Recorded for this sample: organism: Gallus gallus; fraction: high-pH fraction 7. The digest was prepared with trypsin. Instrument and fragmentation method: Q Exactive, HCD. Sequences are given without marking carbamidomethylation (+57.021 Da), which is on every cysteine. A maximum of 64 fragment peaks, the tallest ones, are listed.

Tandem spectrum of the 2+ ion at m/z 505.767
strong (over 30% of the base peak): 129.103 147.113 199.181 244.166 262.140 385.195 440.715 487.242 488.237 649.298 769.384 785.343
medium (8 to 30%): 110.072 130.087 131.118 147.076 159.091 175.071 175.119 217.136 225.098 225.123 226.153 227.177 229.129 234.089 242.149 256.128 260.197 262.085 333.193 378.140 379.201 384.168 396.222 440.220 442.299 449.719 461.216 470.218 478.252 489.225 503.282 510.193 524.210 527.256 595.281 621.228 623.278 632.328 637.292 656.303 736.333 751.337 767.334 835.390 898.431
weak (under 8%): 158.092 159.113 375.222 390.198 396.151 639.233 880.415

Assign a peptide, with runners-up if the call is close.
* IQHEENIK (0.99)

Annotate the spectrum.
147.113 y1 | 260.197 y2 | 503.282 y4 | 632.328 y5 | 769.384 y6 | 385.195 y6++ | 242.149 b2 | 637.292 b5 | 751.337 b6 | 129.103 y1-H2O | 130.087 y1-NH3 | 880.415 y7-NH3 | 440.220 y7-H2O++ | 440.715 y7-NH3++ | 225.123 b2-NH3 | 378.140 int. HEE-H2O | 396.151 int. HEE | 510.193 int. HEEN | 524.210 int. QHEE | 110.072 H immonium

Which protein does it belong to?
Protein GOLM2 (GOLM2, Q5ZKQ5, Gallus gallus), residues 174 to 181; it is shared, with other genes numbering 1.

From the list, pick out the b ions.
b2, b5 and b6.

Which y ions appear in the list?
y1, y2, y4, y5 and y6.